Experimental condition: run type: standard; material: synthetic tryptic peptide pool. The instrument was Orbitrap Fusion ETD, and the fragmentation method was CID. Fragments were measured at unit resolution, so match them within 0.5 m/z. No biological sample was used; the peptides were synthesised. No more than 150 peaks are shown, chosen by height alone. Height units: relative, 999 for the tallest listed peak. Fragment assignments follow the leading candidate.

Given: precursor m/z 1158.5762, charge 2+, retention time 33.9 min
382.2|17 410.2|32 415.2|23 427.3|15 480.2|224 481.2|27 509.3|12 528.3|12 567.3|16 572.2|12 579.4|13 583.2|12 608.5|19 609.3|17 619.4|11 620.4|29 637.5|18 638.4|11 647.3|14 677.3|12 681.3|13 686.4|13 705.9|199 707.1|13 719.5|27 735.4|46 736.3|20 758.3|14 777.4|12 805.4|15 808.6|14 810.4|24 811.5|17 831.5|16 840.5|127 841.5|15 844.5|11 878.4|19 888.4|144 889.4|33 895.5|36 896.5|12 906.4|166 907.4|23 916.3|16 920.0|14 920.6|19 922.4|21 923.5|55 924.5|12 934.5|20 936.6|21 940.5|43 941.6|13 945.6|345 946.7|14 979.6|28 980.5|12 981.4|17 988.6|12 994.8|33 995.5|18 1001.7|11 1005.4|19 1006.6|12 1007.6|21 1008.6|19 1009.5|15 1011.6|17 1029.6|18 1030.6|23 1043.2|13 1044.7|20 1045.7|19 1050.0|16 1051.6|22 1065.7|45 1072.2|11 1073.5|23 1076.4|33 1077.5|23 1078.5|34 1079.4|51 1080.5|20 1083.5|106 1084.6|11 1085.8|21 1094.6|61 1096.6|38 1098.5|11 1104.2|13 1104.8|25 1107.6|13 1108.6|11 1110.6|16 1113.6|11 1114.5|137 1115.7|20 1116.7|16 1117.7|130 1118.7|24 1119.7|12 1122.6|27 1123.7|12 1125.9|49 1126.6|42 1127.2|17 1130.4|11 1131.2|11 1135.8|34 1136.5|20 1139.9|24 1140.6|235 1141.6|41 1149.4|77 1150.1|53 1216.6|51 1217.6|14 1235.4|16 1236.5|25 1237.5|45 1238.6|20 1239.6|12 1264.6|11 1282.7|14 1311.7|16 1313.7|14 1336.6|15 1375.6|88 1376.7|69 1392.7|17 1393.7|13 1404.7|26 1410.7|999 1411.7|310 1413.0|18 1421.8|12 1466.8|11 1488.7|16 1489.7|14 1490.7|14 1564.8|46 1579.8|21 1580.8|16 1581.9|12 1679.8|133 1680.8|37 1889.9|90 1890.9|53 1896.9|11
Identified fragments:
735.4,y6
895.5,y7
1079.4,y9
1216.6,y10
1410.7,y12
705.9,y12^2+
1679.8,y15
840.5,y15^2+
1889.9,y17
945.6,y17^2+
1030.6,y19^2+
1094.6,y21^2+
906.4,b10
1237.5,b13
410.2,b5-NH3
888.4,b10-H2O
1083.5,b12-NH3
1404.7,b15-NH3
736.3,y6 isotope
896.5,y7 isotope
907.4,b10 isotope
1080.5,y9 isotope
1084.6,b12-NH3 isotope
1217.6,y10 isotope
1238.6,b13 isotope
1411.7,y12 isotope
1680.8,y15 isotope
1890.9,y17 isotope
Assignment: QGAAVPLPGDPPHALC(+57.02)PAYQEK [99%]
Modified residues: carbamidomethylation on C16
Chemical formula: C103H158N28O31S
Monoisotopic mass: 2315.1369 Da
Mass error: +0.4 ppm
Share of listed intensity explained: 50%
Bond coverage: 9 of 21
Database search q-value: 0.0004